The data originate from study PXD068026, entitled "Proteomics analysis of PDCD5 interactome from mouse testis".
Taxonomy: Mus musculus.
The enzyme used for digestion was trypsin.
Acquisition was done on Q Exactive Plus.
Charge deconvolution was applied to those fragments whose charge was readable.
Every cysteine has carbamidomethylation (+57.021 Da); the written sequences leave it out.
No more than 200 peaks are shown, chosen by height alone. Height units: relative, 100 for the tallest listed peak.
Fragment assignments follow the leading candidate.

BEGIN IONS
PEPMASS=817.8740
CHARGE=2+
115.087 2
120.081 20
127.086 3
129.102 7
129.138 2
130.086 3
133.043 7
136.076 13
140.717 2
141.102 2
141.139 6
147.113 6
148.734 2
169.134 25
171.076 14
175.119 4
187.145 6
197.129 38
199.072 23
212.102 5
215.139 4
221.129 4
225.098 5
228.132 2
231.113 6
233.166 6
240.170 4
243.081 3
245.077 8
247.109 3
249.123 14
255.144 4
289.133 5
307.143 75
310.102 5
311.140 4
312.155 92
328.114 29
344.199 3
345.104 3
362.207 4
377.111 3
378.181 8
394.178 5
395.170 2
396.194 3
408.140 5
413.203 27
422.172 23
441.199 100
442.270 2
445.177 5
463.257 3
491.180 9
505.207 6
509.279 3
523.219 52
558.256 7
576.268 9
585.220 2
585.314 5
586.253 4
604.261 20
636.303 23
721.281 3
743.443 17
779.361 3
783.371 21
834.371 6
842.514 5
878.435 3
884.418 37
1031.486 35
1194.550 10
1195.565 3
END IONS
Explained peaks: 147.113 -> y1, 307.143 -> y2, 422.172 -> y3, 523.219 -> y4, 636.303 -> y5, 783.371 -> y6, 884.418 -> y7, 1031.486 -> y8, 1194.550 -> y9, 197.129 -> b2, 312.155 -> b3, 441.199 -> b4, 604.261 -> b5, 129.102 -> y1-H2O, 130.086 -> y1-NH3, 289.133 -> y2-H2O, 505.207 -> y4-H2O, 586.253 -> b5-H2O, 834.371 -> b7-H2O, 169.134 -> a2, 413.203 -> a4, 576.268 -> a5, 187.145 -> IT-CO internal, 215.139 -> IT internal, 221.129 -> FT-CO internal, 231.113 -> FT-H2O internal, 245.077 -> DE internal, 249.123 -> FT internal, 311.140 -> YF internal, 344.199 -> TFI-H2O internal, 362.207 -> TFI internal, 377.111 -> TDC internal, 378.181 -> FTF-H2O internal, 396.194 -> FTF internal, 408.140 -> DEY internal, 463.257 -> TFIT internal, 509.279 -> FTFI internal, 120.081 -> immonium F, 133.043 -> immonium C(cam), 136.076 -> immonium Y
Potential peptides:
- (+26)-IGDEYFTFITDCK - 90%
PTMs: an acetaldehyde adduct on the N-terminus; Calculated monoisotopic mass: 1633.7334 Da; Intensity explained: 79%; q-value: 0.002; Source protein: T-complex protein 1 subunit gamma (Cct3, P80318); Residues: 355-367; Organism: Mus musculus; Observed mass: 1633.733 Da